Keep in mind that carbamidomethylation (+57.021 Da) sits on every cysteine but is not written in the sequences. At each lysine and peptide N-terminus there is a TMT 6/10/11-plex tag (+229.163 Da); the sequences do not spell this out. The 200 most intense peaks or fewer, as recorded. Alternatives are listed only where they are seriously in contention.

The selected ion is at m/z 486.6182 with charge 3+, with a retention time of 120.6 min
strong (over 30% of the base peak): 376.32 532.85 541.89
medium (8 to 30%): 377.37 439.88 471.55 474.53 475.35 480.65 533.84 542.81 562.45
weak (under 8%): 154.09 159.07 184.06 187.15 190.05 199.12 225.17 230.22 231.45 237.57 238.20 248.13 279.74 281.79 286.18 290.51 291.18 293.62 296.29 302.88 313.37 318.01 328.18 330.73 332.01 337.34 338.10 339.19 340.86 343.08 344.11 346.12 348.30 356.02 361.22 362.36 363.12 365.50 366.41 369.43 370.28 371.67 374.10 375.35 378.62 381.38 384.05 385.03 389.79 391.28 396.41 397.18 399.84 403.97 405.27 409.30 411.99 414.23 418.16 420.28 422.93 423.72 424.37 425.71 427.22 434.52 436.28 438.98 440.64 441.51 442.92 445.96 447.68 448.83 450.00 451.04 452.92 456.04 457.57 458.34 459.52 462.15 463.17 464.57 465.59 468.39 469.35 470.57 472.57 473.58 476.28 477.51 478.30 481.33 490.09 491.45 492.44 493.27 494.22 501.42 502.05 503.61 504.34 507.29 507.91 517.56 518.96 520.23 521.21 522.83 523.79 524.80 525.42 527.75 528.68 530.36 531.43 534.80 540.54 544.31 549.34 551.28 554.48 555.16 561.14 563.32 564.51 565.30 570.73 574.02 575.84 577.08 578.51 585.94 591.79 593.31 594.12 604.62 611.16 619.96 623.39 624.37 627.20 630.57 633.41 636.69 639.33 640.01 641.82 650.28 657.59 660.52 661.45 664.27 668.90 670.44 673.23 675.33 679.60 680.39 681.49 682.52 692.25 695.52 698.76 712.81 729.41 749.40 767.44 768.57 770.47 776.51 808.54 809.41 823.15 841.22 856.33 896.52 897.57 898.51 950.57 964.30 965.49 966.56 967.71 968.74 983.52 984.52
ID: FVFGSESVK
Confidence: 99%
Other candidates: none
Mods: only the fixed ones
Molecular formula: C63[13C]8H110N12[15N]2O18
Monoisotopic mass: 1456.8332 Da
Error: -0.3 ppm
Matched intensity: 31%
Bonds covered: 5 of 8
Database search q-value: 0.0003
Observed mass: 1456.833 Da
Order taken from the database: F1-G4
Ion assignments: 281.79 (y3(2+)); 375.35 (b5-H2O(2+)); 376.32 (y1); 377.37 (y1 isotope); 439.88 (b6-H2O(2+)); 448.83 (b6(2+)); 475.35 (y2); 480.65 (p-H2O(3+)); 562.45 (y3); 563.32 (y3 isotope); 680.39 (b4); 681.49 (b4 isotope); 767.44 (b5); 768.57 (b5 isotope); 896.52 (b6); 897.57 (b6 isotope); 983.52 (b7); 984.52 (b7 isotope)

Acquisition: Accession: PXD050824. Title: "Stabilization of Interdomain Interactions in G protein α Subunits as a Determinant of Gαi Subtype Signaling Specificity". Taxonomy: Homo sapiens. The protein sample was treated with trypsin for digestion. Which instrument and fragmentation? Orbitrap Fusion and CID. MS2 resolution: low (0.5 m/z tolerance).